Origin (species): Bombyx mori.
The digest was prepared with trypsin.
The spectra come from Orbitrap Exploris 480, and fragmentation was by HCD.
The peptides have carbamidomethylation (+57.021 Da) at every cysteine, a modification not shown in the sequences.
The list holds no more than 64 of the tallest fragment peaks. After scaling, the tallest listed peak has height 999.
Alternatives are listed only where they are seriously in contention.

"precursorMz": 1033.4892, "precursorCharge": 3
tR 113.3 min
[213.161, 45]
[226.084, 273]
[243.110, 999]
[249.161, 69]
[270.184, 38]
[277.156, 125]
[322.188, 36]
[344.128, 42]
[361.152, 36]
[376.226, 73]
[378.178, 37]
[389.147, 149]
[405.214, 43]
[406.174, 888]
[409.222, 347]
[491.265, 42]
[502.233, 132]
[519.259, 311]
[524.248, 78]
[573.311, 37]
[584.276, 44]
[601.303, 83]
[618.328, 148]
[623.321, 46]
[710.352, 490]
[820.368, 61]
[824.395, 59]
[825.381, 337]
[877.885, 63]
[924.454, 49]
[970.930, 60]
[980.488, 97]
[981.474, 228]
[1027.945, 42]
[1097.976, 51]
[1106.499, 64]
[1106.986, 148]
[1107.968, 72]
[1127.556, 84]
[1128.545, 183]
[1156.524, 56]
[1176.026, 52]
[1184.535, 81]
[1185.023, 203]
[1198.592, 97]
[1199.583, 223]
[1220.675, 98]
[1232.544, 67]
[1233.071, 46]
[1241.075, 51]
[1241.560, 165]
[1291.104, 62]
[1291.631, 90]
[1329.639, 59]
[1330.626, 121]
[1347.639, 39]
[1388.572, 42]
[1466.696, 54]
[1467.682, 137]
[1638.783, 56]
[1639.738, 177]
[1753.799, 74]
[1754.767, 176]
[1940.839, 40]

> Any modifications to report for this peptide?
Yes, the peptide bears deamidation on N22.

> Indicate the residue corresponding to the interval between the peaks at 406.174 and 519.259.
Delta = 113.085; match: leucine or isoleucine (L/I) (residue mass 113.084).

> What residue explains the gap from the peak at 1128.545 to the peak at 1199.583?
Gap 71.038: alanine (A), residue mass 71.037.

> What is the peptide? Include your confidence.
NQYLVLGVGTNWNGDHMAFGVN[Deamidated]SVDSFR, very high

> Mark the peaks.
322.188 -> y2, 409.222 -> y3, 524.248 -> y4, 623.321 -> y5, 710.352 -> y6, 825.381 -> y7, 924.454 -> y8, 981.474 -> y9, 1128.545 -> y10, 1199.583 -> y11, 1330.626 -> y12, 1467.682 -> y13, 1639.738 -> y15, 820.368 -> y15^2+, 1753.799 -> y16, 1106.499 -> y20^2+, 1184.535 -> y22^2+, 1241.075 -> y23^2+, 243.110 -> b2, 406.174 -> b3, 519.259 -> b4, 618.328 -> b5, 1097.976 -> y20-17^2+, 1176.026 -> y22-17^2+, 226.084 -> b2-17, 389.147 -> b3-17, 502.233 -> b4-17, 601.303 -> b5-17, 378.178 -> a3, 491.265 -> a4, 213.161 -> LV internal, 249.161 -> YL-28 internal, 270.184 -> VLG internal, 277.156 -> YL internal, 376.226 -> YLV internal, 405.214 -> QYL internal